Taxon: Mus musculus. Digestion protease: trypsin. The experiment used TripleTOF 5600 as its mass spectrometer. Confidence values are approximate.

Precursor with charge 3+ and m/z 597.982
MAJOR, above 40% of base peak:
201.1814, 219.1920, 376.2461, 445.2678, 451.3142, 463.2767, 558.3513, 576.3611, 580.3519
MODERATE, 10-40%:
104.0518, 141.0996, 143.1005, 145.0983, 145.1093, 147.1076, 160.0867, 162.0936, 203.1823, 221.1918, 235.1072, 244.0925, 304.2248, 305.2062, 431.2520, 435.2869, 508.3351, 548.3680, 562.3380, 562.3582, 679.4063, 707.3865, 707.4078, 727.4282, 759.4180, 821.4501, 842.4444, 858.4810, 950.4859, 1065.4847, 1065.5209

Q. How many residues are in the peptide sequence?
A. Residue count: 10.

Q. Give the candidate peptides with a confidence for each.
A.
* (itraq8)-ASLMNEDFEK(itraq8)	99%

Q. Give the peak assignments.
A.
y1 +K(itraq8): 451.3142
y2 +E: 580.3519
y3 +F: 727.4282
y4 +D: 842.4444
b1 +(itraq8)-A: 376.2461
b2 +S: 463.2767
b3 +L: 576.3611
b4 +M: 707.4078
b5 +N: 821.4501
b6 +E: 950.4859
b7 +D: 1065.5209
y2-18: 562.3582
b2-18: 445.2678
b3-18: 558.3513
a2: 435.2869
a3: 548.3680
a4: 679.4063
int NE: 244.0925
imm. M: 104.0518

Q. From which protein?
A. Protein kinase C and casein kinase substrate in neurons protein 2 (Pacsin2, Q9WVE8), residues 102 to 111.

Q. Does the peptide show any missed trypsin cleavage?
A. None present.

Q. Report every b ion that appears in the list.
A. b1, b2, b3, b4, b5, b6 and b7.